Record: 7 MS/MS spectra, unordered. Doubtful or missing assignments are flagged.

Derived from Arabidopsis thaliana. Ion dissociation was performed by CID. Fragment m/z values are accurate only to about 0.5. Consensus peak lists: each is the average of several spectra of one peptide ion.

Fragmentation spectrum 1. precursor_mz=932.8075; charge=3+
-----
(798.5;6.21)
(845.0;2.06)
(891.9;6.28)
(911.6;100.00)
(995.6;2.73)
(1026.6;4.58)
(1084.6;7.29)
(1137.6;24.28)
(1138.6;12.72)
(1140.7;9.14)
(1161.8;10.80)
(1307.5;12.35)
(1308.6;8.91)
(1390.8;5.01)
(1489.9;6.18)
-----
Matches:
1. (itraq8)-GIWNFTNPGVVSHNEILEM(ox)YR	toss-up
Peak annotations: 1307.5 y10 | 1161.8 y19++ | 1137.6 b7 | 1390.8 b10 | 1489.9 b11 | 1026.6 b16-H2O++ | 995.6 a6 | 1138.6 b7 iso1 | 1308.6 y10 iso1

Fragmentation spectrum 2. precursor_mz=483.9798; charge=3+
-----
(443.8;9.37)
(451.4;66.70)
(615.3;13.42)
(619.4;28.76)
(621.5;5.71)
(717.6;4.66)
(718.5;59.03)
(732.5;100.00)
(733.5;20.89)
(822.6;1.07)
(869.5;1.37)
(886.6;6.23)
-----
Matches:
1. (itraq8)-SAGVLPGIK(itraq8)	near certain
Peak annotations: 451.4 y1 | 621.5 y3 | 718.5 y4 | 619.4 b4 | 732.5 b5 | 886.6 b7 | 443.8 b7++ | 733.5 b5 iso1

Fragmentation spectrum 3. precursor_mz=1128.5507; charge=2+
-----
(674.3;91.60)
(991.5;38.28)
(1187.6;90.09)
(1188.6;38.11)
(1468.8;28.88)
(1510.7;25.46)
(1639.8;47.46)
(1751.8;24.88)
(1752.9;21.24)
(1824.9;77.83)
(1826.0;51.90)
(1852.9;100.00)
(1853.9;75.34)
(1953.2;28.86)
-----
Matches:
1. (itraq8)-VTLAGYC(cam)PVSDDLEPC(cam)R	very likely
Peak annotations: 674.3 y5 | 991.5 y8 | 1187.6 y10 | 1510.7 y12 | 1751.8 y15 | 1852.9 y16 | 1824.9 b14 | 1188.6 y10 iso1 | 1752.9 y15 iso1 | 1826.0 b14 iso1 | 1853.9 y16 iso1

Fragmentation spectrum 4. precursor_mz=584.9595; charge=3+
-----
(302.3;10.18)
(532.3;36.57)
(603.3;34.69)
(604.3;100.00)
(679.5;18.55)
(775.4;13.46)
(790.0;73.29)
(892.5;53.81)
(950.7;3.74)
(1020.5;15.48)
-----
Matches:
1. (itraq8)-NLAC(cam)EWASDNIR	very likely
Peak annotations: 604.3 y5 | 532.3 b2 | 603.3 b3 | 302.3 b3++ | 892.5 b5 | 790.0 b11++

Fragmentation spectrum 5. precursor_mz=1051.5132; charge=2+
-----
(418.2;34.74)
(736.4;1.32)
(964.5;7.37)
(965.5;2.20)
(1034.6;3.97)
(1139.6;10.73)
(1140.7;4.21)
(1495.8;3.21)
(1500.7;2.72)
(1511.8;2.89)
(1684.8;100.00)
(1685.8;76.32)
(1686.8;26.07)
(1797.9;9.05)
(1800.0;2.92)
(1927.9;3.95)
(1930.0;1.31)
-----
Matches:
1. (itraq8)-IPSSTSFDNLETESDR	very likely
Peak annotations: 736.4 y6 | 1500.7 y13 | 1684.8 y15 | 418.2 b1 | 1139.6 b8 | 1495.8 b11 | 1927.9 b15 | 1140.7 b8 iso1 | 1685.8 y15 iso1

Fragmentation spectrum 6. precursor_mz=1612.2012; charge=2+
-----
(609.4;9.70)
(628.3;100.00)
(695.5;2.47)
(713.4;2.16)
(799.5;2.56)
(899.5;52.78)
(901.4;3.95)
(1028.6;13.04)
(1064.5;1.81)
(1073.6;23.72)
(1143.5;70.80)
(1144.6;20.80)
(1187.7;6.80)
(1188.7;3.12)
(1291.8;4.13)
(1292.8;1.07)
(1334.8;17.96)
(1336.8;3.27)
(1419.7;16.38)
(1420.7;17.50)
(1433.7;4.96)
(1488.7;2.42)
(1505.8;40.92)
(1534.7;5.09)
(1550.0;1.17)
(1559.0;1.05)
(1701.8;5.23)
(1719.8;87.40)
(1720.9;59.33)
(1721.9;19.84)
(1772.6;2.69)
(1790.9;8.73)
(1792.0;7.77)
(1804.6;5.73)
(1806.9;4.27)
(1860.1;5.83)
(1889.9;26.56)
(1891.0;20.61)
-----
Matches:
1. (itraq8)-SGYTADEDFENADAVFDC(cam)IGDPPEER	very likely
Peak annotations: 799.5 y7 | 1187.7 y10 | 1334.8 y11 | 1433.7 y12 | 713.4 b4 | 899.5 b6 | 1028.6 b7 | 1143.5 b8 | 1419.7 b10 | 1719.8 b13 | 1790.9 b14 | 1889.9 b15 | 609.4 y5-H2O | 695.5 b4-H2O | 1701.8 b13-H2O | 1505.8 a11 | 1144.6 b8 iso1 | 1188.7 y10 iso1 | 1420.7 b10 iso1 | 1720.9 b13 iso1 | 1792.0 b14 iso1 | 1891.0 b15 iso1

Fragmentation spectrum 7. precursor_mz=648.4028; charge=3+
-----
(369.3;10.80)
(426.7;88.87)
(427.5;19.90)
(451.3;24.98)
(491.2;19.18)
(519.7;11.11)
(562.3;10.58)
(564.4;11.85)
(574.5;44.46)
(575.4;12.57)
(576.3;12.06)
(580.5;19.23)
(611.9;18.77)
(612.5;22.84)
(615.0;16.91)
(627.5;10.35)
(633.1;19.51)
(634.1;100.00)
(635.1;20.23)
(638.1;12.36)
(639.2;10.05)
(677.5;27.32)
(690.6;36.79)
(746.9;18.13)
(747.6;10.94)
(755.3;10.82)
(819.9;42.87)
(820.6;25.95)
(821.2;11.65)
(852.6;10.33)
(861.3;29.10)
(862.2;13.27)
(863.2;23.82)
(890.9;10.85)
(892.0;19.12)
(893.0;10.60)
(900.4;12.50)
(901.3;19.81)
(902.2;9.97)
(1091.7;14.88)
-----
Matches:
1. (itraq8)-K(itraq8)DEGIDLLK(itraq8)	near certain
Peak annotations: 451.3 y1 | 564.4 y2 | 677.5 y3 | 1091.7 y7 | 369.3 b1++ | 852.6 b2 | 426.7 b2++ | 634.1 b6++ | 690.6 b7++ | 746.9 b8++